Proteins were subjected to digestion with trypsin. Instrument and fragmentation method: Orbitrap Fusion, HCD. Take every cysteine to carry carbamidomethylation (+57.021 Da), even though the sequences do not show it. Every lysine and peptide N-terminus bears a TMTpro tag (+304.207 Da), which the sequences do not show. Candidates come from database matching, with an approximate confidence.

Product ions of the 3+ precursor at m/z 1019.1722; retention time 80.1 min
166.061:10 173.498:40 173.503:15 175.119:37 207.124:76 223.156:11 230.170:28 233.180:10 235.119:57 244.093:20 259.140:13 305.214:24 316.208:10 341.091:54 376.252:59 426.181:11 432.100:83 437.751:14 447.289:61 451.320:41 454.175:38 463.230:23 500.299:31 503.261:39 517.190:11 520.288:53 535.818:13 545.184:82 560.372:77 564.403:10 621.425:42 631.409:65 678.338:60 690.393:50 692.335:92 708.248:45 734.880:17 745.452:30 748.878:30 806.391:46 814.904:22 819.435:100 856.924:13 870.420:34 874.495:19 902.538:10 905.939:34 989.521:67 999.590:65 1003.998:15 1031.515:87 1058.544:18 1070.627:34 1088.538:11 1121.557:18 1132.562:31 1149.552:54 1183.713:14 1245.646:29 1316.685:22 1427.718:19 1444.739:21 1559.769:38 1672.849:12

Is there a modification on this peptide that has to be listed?
Negative.

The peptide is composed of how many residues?
A total of 25 residues.

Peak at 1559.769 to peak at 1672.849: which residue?
Subtraction gives 113.080, which matches the residue mass of leucine or isoleucine (L/I) (113.084).

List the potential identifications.
AALANEDCPHIDQALTPDEGLPFTR, confident, 99%

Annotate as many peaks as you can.
y1 175.119, internal-PH-CO 207.124, internal-PH 235.119, internal-NE 244.093, y2-NH3 259.140, intact tag 305.214, b1 376.252, b2 447.289, internal-PHID 463.230, y4-NH3 503.261, y4 520.288, b3 560.372, b4 631.409, y6 690.393, b10++ 692.335, b5 745.452, b11++ 748.878, b12++ 806.391, y7 819.435, b13++ 870.420, b6 874.495, b14++ 905.939, b7 989.521, b16-H2O++ 1003.998, y9 1031.515, a8 1121.557, y10 1132.562, b8 1149.552, y11 1245.646, y12 1316.685, y13-NH3 1427.718, y13 1444.739, y14 1559.769, y15 1672.849

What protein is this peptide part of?
Voltage-gated potassium channel KCNC1 (Kcnc1, P25122), residues 512 to 536.